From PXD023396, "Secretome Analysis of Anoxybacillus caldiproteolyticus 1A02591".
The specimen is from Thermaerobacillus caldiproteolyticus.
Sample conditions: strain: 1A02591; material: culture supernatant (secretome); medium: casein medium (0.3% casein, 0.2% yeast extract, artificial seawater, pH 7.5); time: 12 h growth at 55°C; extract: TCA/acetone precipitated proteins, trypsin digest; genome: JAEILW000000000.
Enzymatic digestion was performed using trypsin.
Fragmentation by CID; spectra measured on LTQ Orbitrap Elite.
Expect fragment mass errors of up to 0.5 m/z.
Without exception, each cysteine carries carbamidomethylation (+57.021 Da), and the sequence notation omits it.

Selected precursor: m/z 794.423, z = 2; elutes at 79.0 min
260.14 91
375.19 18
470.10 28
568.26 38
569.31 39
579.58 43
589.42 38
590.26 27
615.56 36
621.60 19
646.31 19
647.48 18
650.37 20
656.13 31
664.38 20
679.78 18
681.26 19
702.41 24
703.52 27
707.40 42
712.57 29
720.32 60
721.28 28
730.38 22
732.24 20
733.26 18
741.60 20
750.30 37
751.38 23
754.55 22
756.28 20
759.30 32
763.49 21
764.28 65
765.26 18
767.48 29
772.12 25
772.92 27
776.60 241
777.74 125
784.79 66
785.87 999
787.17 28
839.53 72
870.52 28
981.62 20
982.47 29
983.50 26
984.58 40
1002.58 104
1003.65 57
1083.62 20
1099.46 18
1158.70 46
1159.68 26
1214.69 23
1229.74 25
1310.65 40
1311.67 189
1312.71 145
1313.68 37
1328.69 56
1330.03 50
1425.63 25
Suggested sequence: QTEAGVYHLTLDIK (99%)
Elemental formula: C71H114N18O23 | Theoretical neutral mass: 1586.8304 Da | Intensity explained: 59% | Bonds covered: 9 of 13 | Protein's organism: Thermaerobacillus caldiproteolyticus | Neutral mass: 1586.831 Da
Annotation:
* 260.14 = y2
* 375.19 = y3
* 568.26 = b6-H2O
* 569.31 = b6-NH3
* 589.42 = y5
* 615.56 = y11++
* 702.41 = y6
* 730.38 = y13++
* 785.87 = prec-H2O++
* 839.53 = y7
* 981.62 = b9-H2O
* 982.47 = b9-NH3
* 984.58 = y8-H2O
* 1002.58 = y8
* 1003.65 = y8 isotope
* 1158.70 = y10
* 1159.68 = y10 isotope
* 1229.74 = y11
* 1310.65 = b12-H2O
* 1311.67 = b12-NH3
* 1312.71 = b12-NH3 isotope
* 1328.69 = b12